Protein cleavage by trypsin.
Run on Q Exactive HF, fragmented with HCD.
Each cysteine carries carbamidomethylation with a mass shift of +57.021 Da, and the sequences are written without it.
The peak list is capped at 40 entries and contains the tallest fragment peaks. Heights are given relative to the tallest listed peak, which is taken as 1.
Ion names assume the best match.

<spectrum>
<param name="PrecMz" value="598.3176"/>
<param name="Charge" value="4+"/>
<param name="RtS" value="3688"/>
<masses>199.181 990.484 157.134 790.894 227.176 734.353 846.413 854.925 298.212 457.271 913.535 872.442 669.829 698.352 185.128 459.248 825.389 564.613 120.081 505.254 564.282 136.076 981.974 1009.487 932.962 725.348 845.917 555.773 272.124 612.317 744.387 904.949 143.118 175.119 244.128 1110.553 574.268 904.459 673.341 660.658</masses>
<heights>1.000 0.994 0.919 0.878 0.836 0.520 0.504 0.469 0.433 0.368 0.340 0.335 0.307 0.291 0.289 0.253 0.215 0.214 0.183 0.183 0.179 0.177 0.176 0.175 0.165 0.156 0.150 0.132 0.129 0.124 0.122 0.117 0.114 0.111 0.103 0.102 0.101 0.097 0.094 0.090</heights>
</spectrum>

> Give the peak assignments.
y1 (175.119); y3 (459.248); y4 (574.268); y5 (673.341); y6 (744.387); y8 (872.442); y9 (1009.487); y9++ (505.254); y10 (1110.553); y10++ (555.773); y11++ (612.317); y12++ (669.829); y13++ (734.353); y14++ (790.894); y15++ (854.925); y16++ (904.459); y17++ (932.962); y18++ (990.484); y18+++ (660.658); y19+++ (698.352); b2 (227.176); b3 (298.212); y13-H2O++ (725.348); y15-H2O++ (845.917); y15-NH3++ (846.413); y18-NH3++ (981.974); a2 (199.181); internal-LA-CO (157.134); internal-LA (185.128); internal-N(deam)GV (272.124); imm(F) (120.081)

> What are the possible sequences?
ILAIN(deam)GVQLEDLTHGAAVDHFR [98%]

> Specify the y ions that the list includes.
y1, y3, y4, y5, y6, y8, y9, y10, y11, y12, y13, y14, y15, y16, y17, y18 and y19.

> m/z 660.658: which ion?
Identity of m/z 660.658: y18+++ - the last 18 residues (NGVQLEDLTHGAAVDHFR), charge 3+.